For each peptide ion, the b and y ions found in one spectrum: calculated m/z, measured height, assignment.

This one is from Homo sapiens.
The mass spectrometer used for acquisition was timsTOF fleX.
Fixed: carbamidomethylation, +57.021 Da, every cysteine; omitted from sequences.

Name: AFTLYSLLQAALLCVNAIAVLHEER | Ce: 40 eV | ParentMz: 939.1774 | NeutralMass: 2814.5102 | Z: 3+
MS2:
854.464 | 100 y15²⁺,
1110.612 | 80 y20²⁺,
853.453 | 78 y7,
433.245 | 73 b4,
705.862 | 70 y12²⁺,
954.012 | 63 y17²⁺,
1067.096 | 62 y19²⁺,
576.312 | 61 y10²⁺,
762.404 | 60 y13²⁺,
1010.554 | 57 y18²⁺,
570.263 | 52 y4,
796.424 | 50 b7,
320.160 | 46 b3,
818.946 | 46 y14²⁺,
1523.800 | 35 y13,
683.340 | 32 b6,
909.508 | 26 b8,
683.347 | 15 y5

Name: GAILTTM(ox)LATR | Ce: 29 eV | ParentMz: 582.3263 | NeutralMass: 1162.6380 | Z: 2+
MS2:
922.503 | 100 y8,
809.419 | 61 y7,
989.534 | 46 b10,
456.282 | 27 b5,
607.323 | 27 y5,
708.371 | 25 y6

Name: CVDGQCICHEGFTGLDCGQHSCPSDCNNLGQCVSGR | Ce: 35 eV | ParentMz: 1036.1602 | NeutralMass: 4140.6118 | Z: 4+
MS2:
732.279 | 100 b12²⁺,
658.744 | 92 b11²⁺,
630.234 | 79 b10²⁺,
763.352 | 66 y7,
782.802 | 65 b13²⁺,
1104.521 | 59 y10,
876.436 | 57 y8,
319.172 | 36 y3,
578.271 | 27 y5,
1038.426 | 25 y18²⁺,
990.479 | 10 y9

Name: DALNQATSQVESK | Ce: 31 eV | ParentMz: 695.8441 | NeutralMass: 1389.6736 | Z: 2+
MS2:
677.346 | 100 y6,
849.431 | 80 y8,
778.394 | 77 y7,
363.187 | 75 y3,
300.155 | 72 b3,
1091.533 | 65 y10,
462.256 | 62 y4,
1028.501 | 57 b10,
977.490 | 53 y9,
613.294 | 49 b6,
414.198 | 48 b4,
542.257 | 45 b5,
1204.617 | 45 y11,
714.342 | 41 b7,
929.432 | 23 b9,
1157.543 | 22 b11,
590.314 | 11 y5

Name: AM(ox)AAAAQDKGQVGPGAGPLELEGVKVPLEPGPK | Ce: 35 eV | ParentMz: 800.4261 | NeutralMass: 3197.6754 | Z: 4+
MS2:
851.493 | 100 y16²⁺,
944.033 | 91 y19²⁺,
530.248 | 90 b11²⁺,
631.287 | 89 b7,
720.849 | 86 b16²⁺,
737.419 | 81 y7,
1021.070 | 73 y21²⁺,
992.559 | 71 y20²⁺,
361.154 | 70 b4,
746.314 | 70 b8,
1070.604 | 70 y22²⁺,
398.240 | 61 y4,
608.293 | 51 b13²⁺,
880.004 | 49 y17²⁺,
931.430 | 47 b10,
290.117 | 43 b3,
1158.557 | 41 b12,
503.228 | 38 b6,
964.583 | 37 y9,
579.782 | 32 b12²⁺,
1059.489 | 29 b11,
836.488 | 27 y8,
1249.715 | 24 y12,
1497.711 | 14 b17,
681.903 | 11 y13²⁺,
802.967 | 11 y15²⁺,
1215.579 | 11 b13

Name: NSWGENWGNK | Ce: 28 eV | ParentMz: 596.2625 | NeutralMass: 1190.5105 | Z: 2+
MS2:
990.443 | 100 y8,
804.363 | 94 y7,
504.257 | 58 y4,
747.342 | 53 y6,
388.162 | 46 b3,
874.348 | 41 b7,
1077.475 | 31 y9,
618.299 | 26 y5,
445.183 | 25 b4,
688.269 | 23 b6,
574.226 | 19 b5

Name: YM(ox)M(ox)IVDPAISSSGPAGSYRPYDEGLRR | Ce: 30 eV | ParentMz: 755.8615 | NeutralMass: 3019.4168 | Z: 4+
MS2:
977.972 | 100 y18²⁺,
785.321 | 91 b6,
847.424 | 60 y15²⁺,
581.310 | 53 y9²⁺,
670.294 | 50 b5,
953.411 | 43 b8,
1034.514 | 42 y19²⁺,
890.940 | 32 y16²⁺,
818.913 | 32 y14²⁺,
630.368 | 29 y5,
1118.559 | 27 y21²⁺,
458.141 | 23 b3,
934.456 | 23 y17²⁺,
882.374 | 22 b7,
1066.495 | 22 b9,
1176.072 | 17 y22²⁺,
311.106 | 16 b2,
571.225 | 9 b4

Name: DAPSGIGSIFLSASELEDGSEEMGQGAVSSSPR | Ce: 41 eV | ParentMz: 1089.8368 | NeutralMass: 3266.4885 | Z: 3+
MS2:
760.395 | 100 y8,
1235.556 | 97 y24²⁺,
667.804 | 84 y13²⁺,
945.468 | 75 b10,
861.865 | 66 y17²⁺,
533.268 | 64 y5,
1058.552 | 64 b11,
428.178 | 61 b5,
359.204 | 60 y3,
703.373 | 58 y7,
1105.479 | 58 y22²⁺,
945.475 | 54 y10,
272.172 | 52 y2,
446.236 | 50 y4,
541.262 | 50 b6,
1364.124 | 50 y27²⁺,
603.283 | 48 y12²⁺,
632.336 | 46 y6,
739.831 | 45 y15²⁺,
1334.600 | 43 y13,
1162.021 | 42 y23²⁺,
1205.558 | 40 y12,
1145.584 | 37 b12,
798.399 | 35 b9,
888.453 | 35 y9,
598.283 | 32 b7,
1335.614 | 32 y26²⁺,
1076.515 | 31 y11,
1216.621 | 24 b13,
1674.822 | 18 b17,
1061.963 | 12 y21²⁺,
371.156 | 11 b4,
797.344 | 9 y16²⁺